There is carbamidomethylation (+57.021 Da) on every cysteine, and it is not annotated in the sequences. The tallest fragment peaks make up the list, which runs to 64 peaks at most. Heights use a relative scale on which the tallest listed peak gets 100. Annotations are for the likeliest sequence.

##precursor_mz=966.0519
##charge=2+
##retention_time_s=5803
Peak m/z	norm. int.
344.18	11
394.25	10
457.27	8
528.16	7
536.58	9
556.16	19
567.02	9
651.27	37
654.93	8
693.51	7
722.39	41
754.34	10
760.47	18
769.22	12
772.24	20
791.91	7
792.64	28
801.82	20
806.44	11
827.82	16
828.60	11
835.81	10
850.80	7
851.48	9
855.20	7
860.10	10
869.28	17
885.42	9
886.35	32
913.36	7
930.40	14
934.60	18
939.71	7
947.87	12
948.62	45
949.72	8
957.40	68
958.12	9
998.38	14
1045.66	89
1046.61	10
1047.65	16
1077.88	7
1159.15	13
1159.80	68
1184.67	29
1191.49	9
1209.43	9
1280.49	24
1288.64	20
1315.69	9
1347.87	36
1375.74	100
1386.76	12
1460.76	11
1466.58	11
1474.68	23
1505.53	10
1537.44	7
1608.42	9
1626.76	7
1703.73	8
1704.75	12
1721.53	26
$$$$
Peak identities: [(344.18, "b3"), (394.25, "y4"), (457.27, "b4"), (528.16, "a5"), (556.16, "b5"), (651.27, "y7"), (722.39, "y8"), (754.34, "b7-H2O"), (772.24, "b7"), (850.80, "y17-H2O^2+"), (860.10, "y17^2+"), (869.28, "b8-NH3"), (886.35, "b8"), (930.40, "y10-H2O"), (948.62, "y10"), (949.72, "y10 M+1"), (957.40, "precursor-H2O^2+"), (1045.66, "y11"), (1046.61, "y11 M+1"), (1159.80, "y12"), (1191.49, "b11-H2O"), (1209.43, "b11"), (1280.49, "b12"), (1288.64, "y13"), (1375.74, "y14"), (1466.58, "b14"), (1474.68, "y15"), (1703.73, "b17-H2O"), (1704.75, "b17-NH3")]
Candidates, best first:
* IVMLVSENPLLADAAALGK(+6.02) (high)
Mods: a heavy SILAC label on K19; Chemical formula: C80[13C]6H149N21O26S; Mass error: -0.6 ppm; Source protein: Ankyrin repeat and MYND domain-containing protein 2 (Ankmy2, Q3TPE9); Organism: Mus musculus; Residues whose order the peaks leave open: I1-V2, D13-A14, A16-K19

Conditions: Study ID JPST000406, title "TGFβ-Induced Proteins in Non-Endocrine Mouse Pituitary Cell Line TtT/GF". The sample originates from Mus musculus. Conditions of this sample: strain: TtT/GF; material: cultured cells; silac mix: vehicle (light) and SB431542 TGFβ receptor I inhibitor (heavy); fraction: fraction 3. Digest: trypsin. Data were collected on LTQ Orbitrap. Expect fragment mass errors of up to 0.5 m/z.